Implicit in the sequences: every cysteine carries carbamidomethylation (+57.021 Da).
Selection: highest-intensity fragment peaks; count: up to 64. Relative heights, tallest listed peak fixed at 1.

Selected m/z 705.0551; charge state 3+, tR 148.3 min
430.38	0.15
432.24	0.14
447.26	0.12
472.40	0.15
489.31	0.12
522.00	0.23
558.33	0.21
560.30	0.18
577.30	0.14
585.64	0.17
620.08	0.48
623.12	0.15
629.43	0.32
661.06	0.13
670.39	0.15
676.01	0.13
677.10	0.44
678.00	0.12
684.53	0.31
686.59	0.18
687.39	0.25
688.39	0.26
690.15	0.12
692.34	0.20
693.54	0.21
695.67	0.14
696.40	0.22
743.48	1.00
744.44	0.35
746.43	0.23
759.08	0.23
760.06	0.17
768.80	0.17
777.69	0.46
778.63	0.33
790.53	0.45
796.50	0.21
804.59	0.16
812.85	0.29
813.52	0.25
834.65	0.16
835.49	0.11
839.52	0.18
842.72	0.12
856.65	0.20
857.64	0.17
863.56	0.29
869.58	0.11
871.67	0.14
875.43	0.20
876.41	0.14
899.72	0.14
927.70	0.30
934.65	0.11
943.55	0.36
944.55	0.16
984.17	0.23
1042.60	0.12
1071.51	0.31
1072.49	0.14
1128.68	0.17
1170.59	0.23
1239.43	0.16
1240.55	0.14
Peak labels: 743.48 (y7) | 620.08 (y12++) | 777.69 (y15++) | 677.10 (b13-H2O++) | 943.55 (y9) | 744.44 (y7 13C) | 629.43 (y6) | 684.53 (y13++) | 1071.51 (b10) | 927.70 (b18++) | 812.85 (y16++) | 1170.59 (b11) | 522.00 (y10++) | 746.43 (b7) | 984.17 (b19++) | 558.33 (y5) | 875.43 (b8) | 856.65 (y8) | 560.30 (b5) | 839.52 (y8-NH3) | 944.55 (y9 13C) | 472.40 (y9++) | 430.38 (y4) | 876.41 (b8 13C) | 1072.49 (b10 13C) | 842.72 (b16++) | 489.31 (b4) | 1042.60 (y10) | 869.58 (y17++)
Peptide call: IDFIAGEEPVVSINAQGLLK (99%)
Chemical formula: C96H157N23O30; Calculated monoisotopic mass: 2112.1467 Da; Mass error: -1.5 ppm; Matched intensity: 55%; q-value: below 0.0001; Protein match: Neutral alpha-glucosidase AB (A0A8W8IBF8); Precursor neutral mass: 2112.143 Da; Order not shown by the fragments: I1-F3, G6-E7, P9-V10, G17-L18

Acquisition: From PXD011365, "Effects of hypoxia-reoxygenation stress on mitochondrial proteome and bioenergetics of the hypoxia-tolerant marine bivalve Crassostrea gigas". Sample origin: Magallana gigas. Sample details: material: gill mitochondria; extract: phosphoprotein-enriched mitochondrial proteins. Enzymatic digestion was performed using trypsin. Peptides were fragmented with CID. Fragment masses are of low resolution, good to about 0.5 m/z.